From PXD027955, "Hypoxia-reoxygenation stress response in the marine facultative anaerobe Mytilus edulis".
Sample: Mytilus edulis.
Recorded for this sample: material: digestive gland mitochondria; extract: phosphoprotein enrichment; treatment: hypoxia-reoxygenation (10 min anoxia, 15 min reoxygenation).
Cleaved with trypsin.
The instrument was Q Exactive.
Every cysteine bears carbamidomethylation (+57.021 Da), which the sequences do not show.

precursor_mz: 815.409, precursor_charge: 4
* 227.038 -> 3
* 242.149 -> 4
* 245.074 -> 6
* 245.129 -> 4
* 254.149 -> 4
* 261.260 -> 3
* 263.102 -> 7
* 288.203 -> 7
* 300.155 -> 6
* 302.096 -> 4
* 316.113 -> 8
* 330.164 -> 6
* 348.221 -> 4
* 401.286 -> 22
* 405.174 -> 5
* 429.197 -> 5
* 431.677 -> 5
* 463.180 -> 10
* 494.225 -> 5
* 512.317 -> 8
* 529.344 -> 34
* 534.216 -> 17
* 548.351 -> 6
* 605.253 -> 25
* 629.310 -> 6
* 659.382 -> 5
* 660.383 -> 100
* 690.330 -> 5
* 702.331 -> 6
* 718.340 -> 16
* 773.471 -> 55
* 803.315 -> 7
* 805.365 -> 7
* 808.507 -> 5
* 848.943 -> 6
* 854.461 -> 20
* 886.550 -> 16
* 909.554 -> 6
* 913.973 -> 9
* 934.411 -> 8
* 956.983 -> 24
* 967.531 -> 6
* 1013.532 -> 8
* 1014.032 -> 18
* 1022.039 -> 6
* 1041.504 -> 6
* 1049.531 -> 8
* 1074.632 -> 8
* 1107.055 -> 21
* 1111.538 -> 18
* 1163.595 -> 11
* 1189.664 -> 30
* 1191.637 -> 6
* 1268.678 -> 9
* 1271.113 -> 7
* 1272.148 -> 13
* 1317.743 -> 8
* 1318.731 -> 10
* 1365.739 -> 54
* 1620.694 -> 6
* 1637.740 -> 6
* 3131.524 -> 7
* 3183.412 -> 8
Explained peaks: 242.149 = int(QL), 245.074 = int(DE), 245.129 = int(IM), 263.102 = int(FD), 288.203 = y2, 300.155 = int(LDA), 316.113 = int(DEA), 330.164 = int(ISE), 401.286 = y3, 405.174 = b4, 429.197 = int(DEAI), 463.180 = int(AFDE), 494.225 = int(SYKD), 512.317 = y4-NH3, 529.344 = y4, 534.216 = b5, 605.253 = b6, 659.382 = y11²⁺, 660.383 = y5, 718.340 = b7, 773.471 = y6, 805.365 = b8, 848.943 = y14²⁺, 886.550 = y7, 934.411 = b9, 956.983 = y16²⁺, 1013.532 = y17²⁺, 1014.032 = y17²⁺ M+1, 1074.632 = y9, 1189.664 = y10, 1317.743 = y11
Shortlist: {"AAFDEAISELDALSEESYKDSTLIMQLLR": "firm, 99%"}
Molecular formula: C142H228N34O51S
Calculated monoisotopic mass: 3257.6013 Da
Bonds covered: 18 of 28
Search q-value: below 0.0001
From protein: 14-3-3 protein epsilon (MEDL_53474, A0A8S3UF93)
Neutral mass: 3257.607 Da
Stretches of unproven order: A1-D4, L10-A12, S14-E15, E16-Y18, S21-T22, L28-R29